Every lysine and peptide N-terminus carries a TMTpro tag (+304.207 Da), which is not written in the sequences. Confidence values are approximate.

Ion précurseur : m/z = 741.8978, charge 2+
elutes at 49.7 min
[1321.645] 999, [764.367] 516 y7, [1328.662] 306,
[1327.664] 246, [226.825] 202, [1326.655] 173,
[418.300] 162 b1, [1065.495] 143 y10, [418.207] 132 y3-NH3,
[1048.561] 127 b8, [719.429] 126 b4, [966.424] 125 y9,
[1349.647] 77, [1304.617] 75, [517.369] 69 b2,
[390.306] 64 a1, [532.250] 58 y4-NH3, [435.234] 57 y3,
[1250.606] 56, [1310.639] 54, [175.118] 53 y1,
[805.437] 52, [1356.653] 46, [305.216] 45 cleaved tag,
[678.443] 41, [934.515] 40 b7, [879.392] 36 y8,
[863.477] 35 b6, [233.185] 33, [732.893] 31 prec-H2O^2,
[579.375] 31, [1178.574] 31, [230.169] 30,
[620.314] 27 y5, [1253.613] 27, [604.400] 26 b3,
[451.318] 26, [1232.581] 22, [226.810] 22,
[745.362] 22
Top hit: LVSDGSANPYR (confidence 0.99)
Chemical formula: C58[13C]7H104N16[15N]2O21; Monoisotopic mass: 1481.7799 Da; Intensity explained: 42%; Cleavages seen: 8 of 10; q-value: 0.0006; Species: Bdellovibrio bacteriovorus; Precursor neutral mass: 1481.781 Da; Specificity: one end was not made by the enzyme; Order taken from the database: G5-S6, P9-Y10

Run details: Cleavage enzyme: trypsin. The peptides were measured on Orbitrap Fusion Lumos.